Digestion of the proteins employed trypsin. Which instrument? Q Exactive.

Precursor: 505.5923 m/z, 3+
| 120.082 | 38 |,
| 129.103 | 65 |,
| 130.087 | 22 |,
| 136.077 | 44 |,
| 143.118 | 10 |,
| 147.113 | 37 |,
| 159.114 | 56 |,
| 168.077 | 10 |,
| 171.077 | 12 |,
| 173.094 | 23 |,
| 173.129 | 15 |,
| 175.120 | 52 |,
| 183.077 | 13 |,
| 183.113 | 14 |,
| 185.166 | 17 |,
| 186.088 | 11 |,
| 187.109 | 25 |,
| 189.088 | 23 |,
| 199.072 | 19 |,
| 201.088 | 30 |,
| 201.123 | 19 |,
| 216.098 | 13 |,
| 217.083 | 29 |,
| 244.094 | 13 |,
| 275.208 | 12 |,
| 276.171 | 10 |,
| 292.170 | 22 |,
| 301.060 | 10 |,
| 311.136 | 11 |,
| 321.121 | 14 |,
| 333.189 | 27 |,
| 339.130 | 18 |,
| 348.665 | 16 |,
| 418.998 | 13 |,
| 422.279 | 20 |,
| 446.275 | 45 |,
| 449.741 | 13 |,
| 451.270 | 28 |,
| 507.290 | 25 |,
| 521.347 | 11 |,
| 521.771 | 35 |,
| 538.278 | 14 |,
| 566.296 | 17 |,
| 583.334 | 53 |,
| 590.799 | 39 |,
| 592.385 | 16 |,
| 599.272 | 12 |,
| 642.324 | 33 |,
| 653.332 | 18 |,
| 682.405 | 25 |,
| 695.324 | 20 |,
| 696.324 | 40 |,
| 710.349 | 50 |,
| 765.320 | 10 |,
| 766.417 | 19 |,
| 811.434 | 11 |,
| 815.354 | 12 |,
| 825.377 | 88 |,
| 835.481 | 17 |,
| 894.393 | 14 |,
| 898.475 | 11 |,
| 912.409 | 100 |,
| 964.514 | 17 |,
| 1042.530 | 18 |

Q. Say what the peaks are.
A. y1 at 175.120; y3 at 333.189; y4 at 446.275; y5 at 583.334; y5^2 at 292.170; y6 at 682.405; y7 at 811.434; y8 at 898.475; y8^2 at 449.741; y10 at 1042.530; y10^2 at 521.771; b2 at 186.088; b2-H2O at 168.077; b7-H2O at 599.272; b9-H2O at 815.354

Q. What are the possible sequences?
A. QGTSVGSSEVHLSAR
Est. probability: 99%

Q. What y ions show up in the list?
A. y1, y3, y4, y5, y6, y7, y8 and y10.

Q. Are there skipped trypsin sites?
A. None present.